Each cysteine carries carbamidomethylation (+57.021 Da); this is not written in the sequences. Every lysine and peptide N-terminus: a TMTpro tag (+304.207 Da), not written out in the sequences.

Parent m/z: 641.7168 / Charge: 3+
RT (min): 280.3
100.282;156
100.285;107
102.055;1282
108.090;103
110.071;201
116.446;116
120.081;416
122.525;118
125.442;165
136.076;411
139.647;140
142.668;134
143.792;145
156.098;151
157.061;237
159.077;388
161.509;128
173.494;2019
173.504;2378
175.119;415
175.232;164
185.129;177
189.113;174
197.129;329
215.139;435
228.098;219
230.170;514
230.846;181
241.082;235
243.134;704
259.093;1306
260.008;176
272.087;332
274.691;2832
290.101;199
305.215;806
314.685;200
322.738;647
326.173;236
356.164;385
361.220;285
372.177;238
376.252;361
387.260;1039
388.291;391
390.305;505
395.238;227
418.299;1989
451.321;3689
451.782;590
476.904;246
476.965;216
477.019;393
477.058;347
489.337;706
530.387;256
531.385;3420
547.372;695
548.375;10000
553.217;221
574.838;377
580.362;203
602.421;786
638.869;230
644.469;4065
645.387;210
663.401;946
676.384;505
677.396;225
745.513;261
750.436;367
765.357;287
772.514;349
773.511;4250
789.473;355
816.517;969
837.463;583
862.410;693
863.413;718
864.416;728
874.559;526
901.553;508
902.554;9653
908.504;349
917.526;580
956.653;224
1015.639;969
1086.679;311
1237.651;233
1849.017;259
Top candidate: ILLEELASSDPK
Match confidence: firm
Molecular formula: C74[13C]14H149N15[15N]4O27; Monoisotopic mass: 1922.1221 Da; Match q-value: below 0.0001; Species: Mus musculus; Order taken from the database: none
Ions assigned: 451.321 y1, 548.375 y2, 274.691 y2^2, 663.401 y3, 750.436 y4, 837.463 y5, 908.504 y6, 418.299 b1, 531.385 b2, 644.469 b3, 773.511 b4, 902.554 b5, 1015.639 b6, 1086.679 b7, 645.387 y3-H2O, 390.305 a1, 745.513 a4, 874.559 a5, 159.077 AS internal, 185.129 LA internal, 215.139 LE-CO internal, 241.082 EE-H2O internal, 243.134 LE internal, 259.093 EE internal, 272.087 SSD-H2O internal, 290.101 SSD internal, 372.177 LEE internal, 102.055 imm. E, 305.215 cleaved tag
Probably co-isolated: AILVDLEPGTMDSVR (3+, m/z 640.69): 175.119 y1, 361.220 y3, 489.337 b2, 602.421 b3, 765.357 y7, 816.517 b5, 862.410 y8

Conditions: organism=Mus musculus. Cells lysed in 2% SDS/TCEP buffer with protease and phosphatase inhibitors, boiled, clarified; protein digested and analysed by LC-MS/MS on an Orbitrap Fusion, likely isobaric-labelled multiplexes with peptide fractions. The proteins underwent trypsin digestion. Spectra were recorded on Orbitrap Fusion using HCD fragmentation.